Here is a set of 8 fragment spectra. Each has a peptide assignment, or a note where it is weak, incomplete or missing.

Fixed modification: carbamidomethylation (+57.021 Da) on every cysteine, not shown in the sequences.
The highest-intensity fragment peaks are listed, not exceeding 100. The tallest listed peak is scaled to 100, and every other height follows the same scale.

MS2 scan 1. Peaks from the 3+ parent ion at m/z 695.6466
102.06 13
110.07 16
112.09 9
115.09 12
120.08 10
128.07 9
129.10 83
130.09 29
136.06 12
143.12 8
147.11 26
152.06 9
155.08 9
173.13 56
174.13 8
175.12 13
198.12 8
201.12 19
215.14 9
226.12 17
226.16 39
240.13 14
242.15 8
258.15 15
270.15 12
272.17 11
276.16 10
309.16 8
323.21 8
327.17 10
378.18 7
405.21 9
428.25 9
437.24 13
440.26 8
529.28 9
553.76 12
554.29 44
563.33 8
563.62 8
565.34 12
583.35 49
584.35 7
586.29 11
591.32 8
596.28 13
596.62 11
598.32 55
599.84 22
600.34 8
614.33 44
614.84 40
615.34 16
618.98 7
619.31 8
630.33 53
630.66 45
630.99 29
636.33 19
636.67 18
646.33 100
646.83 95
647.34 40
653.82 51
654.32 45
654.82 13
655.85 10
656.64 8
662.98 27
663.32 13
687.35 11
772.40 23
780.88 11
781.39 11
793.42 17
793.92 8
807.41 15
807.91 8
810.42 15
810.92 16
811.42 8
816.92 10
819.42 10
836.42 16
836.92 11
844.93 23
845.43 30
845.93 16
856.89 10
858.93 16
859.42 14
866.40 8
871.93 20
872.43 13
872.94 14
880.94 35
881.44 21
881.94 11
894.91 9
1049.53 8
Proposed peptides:
1. KGS(ph)VDQYLLRSS(ph)NMAGAK - 0.65
2. KGS(ph)VDQYLLRS(ph)SNMAGAK - 0.20
3. KGSVDQY(ph)LLRSS(ph)NMAGAK - 0.05
These differ only in where the modification sits.
Protein match: E3 ubiquitin-protein ligase RNF169 (RNF169, Q8NCN4)
Taxon: Homo sapiens
Fragment ions (top candidate): 147.11 [y1 +K], 591.32 [y6], 845.43 [y8 +SS(ph)], 614.33 [y11(2+) +LLR], 129.10 [y1-H2O], 201.12 [y2-NH3], 258.15 [y3-NH3], 128.07 [b3-H3PO4(2+)], 856.89 [b15-H3PO4(2+)], 663.32 [p-H3PO4(3+)], 136.06 [Y immonium]

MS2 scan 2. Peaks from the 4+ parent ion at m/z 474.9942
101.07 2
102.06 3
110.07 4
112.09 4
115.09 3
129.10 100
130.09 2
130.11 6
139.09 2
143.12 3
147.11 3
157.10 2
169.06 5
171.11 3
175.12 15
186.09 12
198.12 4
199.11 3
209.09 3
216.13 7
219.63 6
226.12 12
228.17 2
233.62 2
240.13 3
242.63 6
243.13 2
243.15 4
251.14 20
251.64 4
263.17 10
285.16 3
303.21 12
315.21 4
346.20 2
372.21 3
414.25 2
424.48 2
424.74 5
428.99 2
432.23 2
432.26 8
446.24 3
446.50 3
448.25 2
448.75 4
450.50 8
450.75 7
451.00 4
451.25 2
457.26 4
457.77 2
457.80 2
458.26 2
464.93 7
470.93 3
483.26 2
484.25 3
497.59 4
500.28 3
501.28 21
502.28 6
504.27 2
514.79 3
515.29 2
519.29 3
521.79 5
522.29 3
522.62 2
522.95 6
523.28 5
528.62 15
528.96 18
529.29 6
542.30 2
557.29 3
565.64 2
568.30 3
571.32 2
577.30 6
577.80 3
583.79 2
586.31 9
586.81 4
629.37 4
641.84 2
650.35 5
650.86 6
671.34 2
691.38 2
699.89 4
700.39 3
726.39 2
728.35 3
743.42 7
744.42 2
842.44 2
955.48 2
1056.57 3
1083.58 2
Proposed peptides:
1. RS(ph)SADKGVALSLDDVKR - 0.40
2. KGEMTAEERSQFEILK with an M+1 precursor - 0.15
3. RSS(ph)ADKGVALSLDDVKR - 0.15
Fragment ions (top candidate): 175.12 [y1 +R], 303.21 [y2 +K], 226.12 [b2-H3PO4], 484.25 [b10-H3PO4(2+)], 129.10 [a1], 450.50 [p-H3PO4(4+)]

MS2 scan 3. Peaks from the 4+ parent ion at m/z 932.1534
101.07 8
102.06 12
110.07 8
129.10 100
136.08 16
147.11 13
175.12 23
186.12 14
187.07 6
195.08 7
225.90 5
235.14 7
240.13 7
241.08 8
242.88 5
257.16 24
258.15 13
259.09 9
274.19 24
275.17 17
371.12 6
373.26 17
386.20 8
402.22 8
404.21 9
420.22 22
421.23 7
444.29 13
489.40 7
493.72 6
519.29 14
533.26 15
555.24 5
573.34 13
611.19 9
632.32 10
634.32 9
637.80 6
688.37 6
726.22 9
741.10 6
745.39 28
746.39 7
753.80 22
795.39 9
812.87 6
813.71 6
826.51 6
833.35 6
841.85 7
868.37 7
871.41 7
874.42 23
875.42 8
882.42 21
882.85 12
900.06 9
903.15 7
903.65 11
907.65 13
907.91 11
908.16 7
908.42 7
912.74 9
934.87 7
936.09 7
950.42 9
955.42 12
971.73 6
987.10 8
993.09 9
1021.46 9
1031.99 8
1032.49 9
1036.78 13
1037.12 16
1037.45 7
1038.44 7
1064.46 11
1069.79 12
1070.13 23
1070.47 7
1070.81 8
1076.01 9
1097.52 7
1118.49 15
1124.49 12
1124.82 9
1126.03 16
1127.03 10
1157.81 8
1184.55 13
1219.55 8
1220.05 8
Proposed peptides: unidentified

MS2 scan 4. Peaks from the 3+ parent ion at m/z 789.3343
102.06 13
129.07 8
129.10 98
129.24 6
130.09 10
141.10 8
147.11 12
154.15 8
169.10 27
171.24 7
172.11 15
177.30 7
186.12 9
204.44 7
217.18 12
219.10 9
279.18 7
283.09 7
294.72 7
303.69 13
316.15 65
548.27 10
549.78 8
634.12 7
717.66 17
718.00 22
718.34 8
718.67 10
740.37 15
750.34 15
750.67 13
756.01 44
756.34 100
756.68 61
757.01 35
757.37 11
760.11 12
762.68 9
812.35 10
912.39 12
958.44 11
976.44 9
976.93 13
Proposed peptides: not identified

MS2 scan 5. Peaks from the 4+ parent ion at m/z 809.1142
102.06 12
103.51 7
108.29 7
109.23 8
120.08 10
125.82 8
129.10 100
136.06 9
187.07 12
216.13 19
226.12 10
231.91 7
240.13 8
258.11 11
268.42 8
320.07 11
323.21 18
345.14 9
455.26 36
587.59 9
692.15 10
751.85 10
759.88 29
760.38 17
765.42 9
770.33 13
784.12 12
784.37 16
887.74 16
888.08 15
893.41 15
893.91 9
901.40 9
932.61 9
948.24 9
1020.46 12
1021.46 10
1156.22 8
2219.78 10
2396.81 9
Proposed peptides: no peptide assigned

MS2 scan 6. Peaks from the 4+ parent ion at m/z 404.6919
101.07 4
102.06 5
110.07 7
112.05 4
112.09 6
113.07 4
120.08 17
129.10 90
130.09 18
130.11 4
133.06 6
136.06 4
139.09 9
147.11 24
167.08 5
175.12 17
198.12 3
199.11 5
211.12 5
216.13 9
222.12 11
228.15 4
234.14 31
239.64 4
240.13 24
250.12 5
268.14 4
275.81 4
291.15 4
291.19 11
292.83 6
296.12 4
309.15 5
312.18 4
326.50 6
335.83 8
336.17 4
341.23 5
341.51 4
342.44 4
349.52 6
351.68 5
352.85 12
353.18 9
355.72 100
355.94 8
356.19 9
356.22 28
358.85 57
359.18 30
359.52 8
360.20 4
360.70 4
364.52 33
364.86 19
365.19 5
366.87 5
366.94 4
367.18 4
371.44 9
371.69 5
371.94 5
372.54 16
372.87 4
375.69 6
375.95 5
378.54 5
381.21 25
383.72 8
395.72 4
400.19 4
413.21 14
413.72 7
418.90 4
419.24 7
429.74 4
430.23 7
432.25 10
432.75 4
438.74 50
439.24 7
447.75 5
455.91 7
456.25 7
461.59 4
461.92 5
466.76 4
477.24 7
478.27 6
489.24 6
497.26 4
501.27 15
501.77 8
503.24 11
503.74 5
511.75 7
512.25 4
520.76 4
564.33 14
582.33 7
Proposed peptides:
1. KFY(ph)ILDIEVT(ph)SK - 0.55
2. KFYILDIEVT(ph)S(ph)K - 0.25
3. KFY(ph)ILDIEVTS(ph)K - 0.05
These differ only in where the modification sits.
Protein match: Fc receptor-like protein 3 (FCRL3, Q96P31)
Taxon: Homo sapiens
Fragment ions (top candidate): 147.11 [y1 +K], 234.14 [y2 +S], 129.10 [y1-H2O], 216.13 [y2-H2O], 501.27 [b3-H2O], 120.08 [F immonium]

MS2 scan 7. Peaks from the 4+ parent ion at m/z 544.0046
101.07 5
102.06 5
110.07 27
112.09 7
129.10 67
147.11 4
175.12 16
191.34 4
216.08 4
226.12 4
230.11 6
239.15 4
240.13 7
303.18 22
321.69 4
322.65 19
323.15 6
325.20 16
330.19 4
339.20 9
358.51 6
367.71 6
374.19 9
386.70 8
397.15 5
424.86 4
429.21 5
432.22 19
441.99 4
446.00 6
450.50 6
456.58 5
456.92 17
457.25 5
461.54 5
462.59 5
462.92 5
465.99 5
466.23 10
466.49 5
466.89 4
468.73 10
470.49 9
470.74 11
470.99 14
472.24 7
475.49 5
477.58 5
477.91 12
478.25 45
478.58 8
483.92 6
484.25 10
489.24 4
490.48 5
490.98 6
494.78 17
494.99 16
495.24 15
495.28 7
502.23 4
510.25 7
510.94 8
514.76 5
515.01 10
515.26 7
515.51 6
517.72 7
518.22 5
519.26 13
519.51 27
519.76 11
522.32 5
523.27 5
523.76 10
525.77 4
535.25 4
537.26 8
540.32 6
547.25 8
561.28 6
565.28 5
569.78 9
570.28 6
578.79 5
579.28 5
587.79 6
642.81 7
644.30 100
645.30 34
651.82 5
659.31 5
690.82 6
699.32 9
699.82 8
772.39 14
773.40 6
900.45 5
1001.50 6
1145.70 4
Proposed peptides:
1. KGARIDFKDVTY(ph)LT(ph)EEK - 0.25
2. KGARIDFKDVT(ph)Y(ph)LTEEK - 0.10
3. KGARIDFKDVT(ph)YLT(ph)EEK - 0.10
These differ only in where the modification sits.
Fragment ions (top candidate): 147.11 [y1 +K], 699.32 [y5], 644.30 [y10-H3PO4(2+)], 239.15 [b3-H2O], 240.13 [b3-NH3], 900.45 [b15-H3PO4(2+)], 101.07 [a1], 129.10 [y1-H2O or b3(2+)], 519.51 [p-H3PO4(4+)]

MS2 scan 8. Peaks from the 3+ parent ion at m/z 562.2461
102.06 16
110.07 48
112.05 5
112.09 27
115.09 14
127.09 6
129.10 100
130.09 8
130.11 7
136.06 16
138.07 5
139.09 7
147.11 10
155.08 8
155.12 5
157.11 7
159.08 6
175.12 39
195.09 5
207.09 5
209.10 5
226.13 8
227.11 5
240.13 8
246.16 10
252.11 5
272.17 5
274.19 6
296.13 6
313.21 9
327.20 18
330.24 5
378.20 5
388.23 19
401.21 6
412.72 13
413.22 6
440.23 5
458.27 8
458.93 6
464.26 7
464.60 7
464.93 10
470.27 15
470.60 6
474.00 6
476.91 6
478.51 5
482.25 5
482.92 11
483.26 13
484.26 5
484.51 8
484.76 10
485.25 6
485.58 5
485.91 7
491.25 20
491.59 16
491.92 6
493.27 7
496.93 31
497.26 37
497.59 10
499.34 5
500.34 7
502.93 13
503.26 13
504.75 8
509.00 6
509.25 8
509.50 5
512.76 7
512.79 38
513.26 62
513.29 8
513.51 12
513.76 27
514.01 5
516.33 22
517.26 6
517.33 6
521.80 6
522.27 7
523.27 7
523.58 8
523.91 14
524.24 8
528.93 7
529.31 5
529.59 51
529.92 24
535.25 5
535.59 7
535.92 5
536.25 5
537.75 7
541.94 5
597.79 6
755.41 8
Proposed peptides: no confident match

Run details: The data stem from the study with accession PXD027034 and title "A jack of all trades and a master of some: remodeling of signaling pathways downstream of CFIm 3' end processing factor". Taxon: Homo sapiens. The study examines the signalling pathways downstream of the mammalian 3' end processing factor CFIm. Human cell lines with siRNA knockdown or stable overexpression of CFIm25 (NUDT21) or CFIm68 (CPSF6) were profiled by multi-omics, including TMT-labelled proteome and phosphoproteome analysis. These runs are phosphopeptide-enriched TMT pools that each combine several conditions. The peptides were measured on Q Exactive HF. Fragment tolerance: 0.5 m/z.